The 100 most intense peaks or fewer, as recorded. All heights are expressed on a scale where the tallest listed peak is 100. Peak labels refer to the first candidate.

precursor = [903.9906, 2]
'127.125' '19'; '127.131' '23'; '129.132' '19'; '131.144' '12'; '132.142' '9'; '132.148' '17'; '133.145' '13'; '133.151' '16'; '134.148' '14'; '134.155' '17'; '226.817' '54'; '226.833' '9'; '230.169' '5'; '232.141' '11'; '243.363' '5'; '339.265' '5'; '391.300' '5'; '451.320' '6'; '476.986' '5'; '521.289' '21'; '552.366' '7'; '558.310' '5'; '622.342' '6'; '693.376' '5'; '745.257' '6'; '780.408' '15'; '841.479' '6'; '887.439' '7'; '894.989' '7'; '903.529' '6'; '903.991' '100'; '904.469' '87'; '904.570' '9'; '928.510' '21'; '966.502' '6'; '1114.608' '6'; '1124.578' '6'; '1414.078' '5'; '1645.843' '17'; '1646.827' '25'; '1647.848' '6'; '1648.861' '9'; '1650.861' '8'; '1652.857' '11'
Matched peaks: 451.320 = y(1) +K(+304.21) | 552.366 = y(2) +T | 841.479 = y(5) +GTM | 928.510 = y(6) +S | 1114.608 = y(8) +SV | 521.289 = b(2) +(+304.21)-TD | 622.342 = b(3) +T | 693.376 = b(4) +A | 780.408 = b(5) +S | 966.502 = b(7) +VS | 1124.578 = b(9) +GT | 894.989 = parent-H2O^2 | 903.991 = parent^2 | 127.125 = tag reporter | 127.131 = tag reporter | 129.132 = tag reporter | 131.144 = tag reporter | 132.142 = tag reporter | 132.148 = tag reporter | 133.145 = tag reporter | 133.151 = tag reporter | 134.148 = tag reporter | 134.155 = tag reporter
Top candidate: (+304.21)-TDTASVSGTMTK(+304.21)
ID confidence: 99%
Modifications: a TMTpro tag on the N-terminus and a TMTpro tag on K12 | Theoretical neutral mass: 1805.9690 Da | Mass error: -1.3 ppm | Intensity explained: 55% | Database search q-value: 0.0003 | Protein: MutS-like mismatch repair protein, ATPases (mutS, Q6MJ71) | Residues: 2-13 | Species: Bdellovibrio bacteriovorus | Residues the ladder does not order: T1-D2, G8-T9

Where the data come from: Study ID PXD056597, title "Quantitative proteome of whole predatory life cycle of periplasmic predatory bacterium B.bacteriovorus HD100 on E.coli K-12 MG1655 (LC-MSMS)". Organism: Bdellovibrio bacteriovorus HD100. The sample: strain: HD100 and K-12 MG1655; material: cell pellet; genotype: wild type; medium: Ca/HEPES buffer. Digestion: trypsin. Instrument | Orbitrap Fusion Lumos.